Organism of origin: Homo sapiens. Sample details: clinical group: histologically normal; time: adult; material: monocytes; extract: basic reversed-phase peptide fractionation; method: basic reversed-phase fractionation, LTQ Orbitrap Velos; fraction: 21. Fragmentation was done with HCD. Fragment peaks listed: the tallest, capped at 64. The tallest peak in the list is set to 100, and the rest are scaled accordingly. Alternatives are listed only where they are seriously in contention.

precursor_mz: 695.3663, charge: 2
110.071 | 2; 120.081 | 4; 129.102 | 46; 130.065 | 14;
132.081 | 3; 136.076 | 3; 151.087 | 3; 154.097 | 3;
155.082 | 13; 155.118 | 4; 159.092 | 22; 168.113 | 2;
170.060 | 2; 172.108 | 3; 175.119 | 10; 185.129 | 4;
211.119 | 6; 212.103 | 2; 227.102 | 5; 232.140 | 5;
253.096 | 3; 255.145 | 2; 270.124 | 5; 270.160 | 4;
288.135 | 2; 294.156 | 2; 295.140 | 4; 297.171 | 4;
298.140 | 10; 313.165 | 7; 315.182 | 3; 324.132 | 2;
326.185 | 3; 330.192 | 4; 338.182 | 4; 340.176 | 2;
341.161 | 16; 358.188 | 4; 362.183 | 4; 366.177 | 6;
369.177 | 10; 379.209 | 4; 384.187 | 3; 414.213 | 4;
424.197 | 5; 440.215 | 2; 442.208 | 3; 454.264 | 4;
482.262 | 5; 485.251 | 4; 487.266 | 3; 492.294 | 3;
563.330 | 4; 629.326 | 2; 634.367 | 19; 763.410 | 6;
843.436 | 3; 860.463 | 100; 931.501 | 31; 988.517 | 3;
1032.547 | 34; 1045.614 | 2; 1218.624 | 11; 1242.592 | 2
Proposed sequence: (carb)-KWTAPEAALFGR, 0.99
Elemental formula: C64H96N18O17; Calculated monoisotopic mass: 1388.7201 Da; Precursor mass error: -1.5 ppm; Share of listed intensity explained: 65%; Bond coverage: 11 of 11; Protein match: Tyrosine-protein kinase Fgr (FGR, P09769); Protein positions: 423-434; Observed mass: 1388.718 Da; Order not shown by the fragments: none
Peak labels: 175.12 y1+, 232.14 y2+, 379.21 y3+, 492.29 y4+, 563.33 y5+, 634.37 y6+, 763.41 y7+, 860.46 y8+, 931.50 y9+, 1032.55 y10+, 1218.62 y11+, 172.11 b1+, 358.19 b2+, 362.18 y3-NH3+, 843.44 y8-NH3+, 340.18 b2-H2O+, 341.16 b2-NH3+, 442.21 b3-NH3+, 330.19 a2+, 185.13 int. AL, 227.10 int. PE, 270.12 int. WT-H2O, 288.14 int. WT, 298.14 int. APE, 369.18 int. APEA, 482.26 int. PEAAL, 629.33 int. PEAALF, 120.08 imm(F), 159.09 imm(W)